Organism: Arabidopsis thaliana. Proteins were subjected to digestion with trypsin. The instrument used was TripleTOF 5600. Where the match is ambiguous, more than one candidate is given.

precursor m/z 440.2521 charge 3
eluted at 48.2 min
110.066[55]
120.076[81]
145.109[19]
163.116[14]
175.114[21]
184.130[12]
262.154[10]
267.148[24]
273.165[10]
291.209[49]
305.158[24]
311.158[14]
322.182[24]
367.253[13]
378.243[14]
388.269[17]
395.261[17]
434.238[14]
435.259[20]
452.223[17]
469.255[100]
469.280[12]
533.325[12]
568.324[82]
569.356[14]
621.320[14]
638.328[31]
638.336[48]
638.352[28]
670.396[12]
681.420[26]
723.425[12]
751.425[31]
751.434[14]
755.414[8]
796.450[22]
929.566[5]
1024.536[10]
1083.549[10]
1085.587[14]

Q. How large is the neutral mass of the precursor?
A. Evaluating 3 × (m/z − 1.00728) gives 1317.734 Da.

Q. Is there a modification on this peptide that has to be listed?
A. Yes - an iTRAQ 4-plex tag on the N-terminus.

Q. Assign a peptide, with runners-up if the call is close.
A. (itraq4)-IHQDLVFFR
Certainty: almost certain

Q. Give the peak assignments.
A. y2 (322.182); y3 (469.255); y4 (568.324); y5 (681.420); y6 (796.450); b4 (638.336); b5 (751.425); y2-NH3 (305.158); y3-NH3 (452.223); b4-NH3 (621.320); b4-NH3++ (311.158); a2 (367.253); a5 (723.425); intact tag (145.109)

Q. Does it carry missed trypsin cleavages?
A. None present.